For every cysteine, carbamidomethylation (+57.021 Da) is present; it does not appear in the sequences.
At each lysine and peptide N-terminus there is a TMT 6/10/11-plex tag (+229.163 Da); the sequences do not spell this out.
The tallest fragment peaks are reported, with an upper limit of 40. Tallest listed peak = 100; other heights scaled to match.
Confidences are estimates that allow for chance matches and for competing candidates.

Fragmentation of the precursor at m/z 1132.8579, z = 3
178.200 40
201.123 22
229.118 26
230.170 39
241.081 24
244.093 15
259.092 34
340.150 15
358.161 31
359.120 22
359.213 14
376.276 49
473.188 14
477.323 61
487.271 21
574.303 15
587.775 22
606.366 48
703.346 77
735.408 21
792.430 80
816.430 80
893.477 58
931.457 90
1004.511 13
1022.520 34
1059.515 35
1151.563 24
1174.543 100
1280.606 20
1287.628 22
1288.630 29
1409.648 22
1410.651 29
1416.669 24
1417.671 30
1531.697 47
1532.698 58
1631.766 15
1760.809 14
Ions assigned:
376.28: y1 +K
477.32: y2 +T
606.37: y3 +E
735.41: y4 +E
792.43: y5 +G
893.48: y6 +T
1022.52: y7 +E
1151.56: y8 +E
1280.61: y9 +E
1409.65: y10 +E
359.21: b1 +E
487.27: b2 +Q
574.30: b3 +S
703.35: b4 +E
816.43: b5 +L
931.46: b6 +D
1059.52: b7 +Q
1174.54: b8 +D
1287.63: b9 +L
1416.67: b10 +E
1531.70: b11 +D
1004.51: y7-H2O
201.12: int LD-CO
229.12: int LD
241.08: int EE-H2O
244.09: int DQ
259.09: int EE
340.15: int ELD-H2O
358.16: int ELD
359.12: int DQD
473.19: int DLED
230.17: intact tag
1288.63: b9 isotope
1410.65: y10 isotope
1417.67: b10 isotope
1532.70: b11 isotope
Shortlist:
1. EQSELDQDLEDVEEVEEEETGEETK, very high, 99%
Modified residues: only the fixed ones | Cleavages seen: 21 of 24 | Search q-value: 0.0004 | Protein match: Nucleosome assembly protein 1-like 1 (Nap1l1, P28656) | Protein positions: 8-32 | Species: Mus musculus

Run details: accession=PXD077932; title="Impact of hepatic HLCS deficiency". The sample was obtained from Mus musculus. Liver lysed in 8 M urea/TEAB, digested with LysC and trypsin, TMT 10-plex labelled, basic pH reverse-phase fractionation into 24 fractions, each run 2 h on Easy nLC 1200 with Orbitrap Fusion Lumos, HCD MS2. Proteolytic enzyme: trypsin. For these measurements the instrument was Orbitrap Fusion Lumos and fragmentation was done by HCD.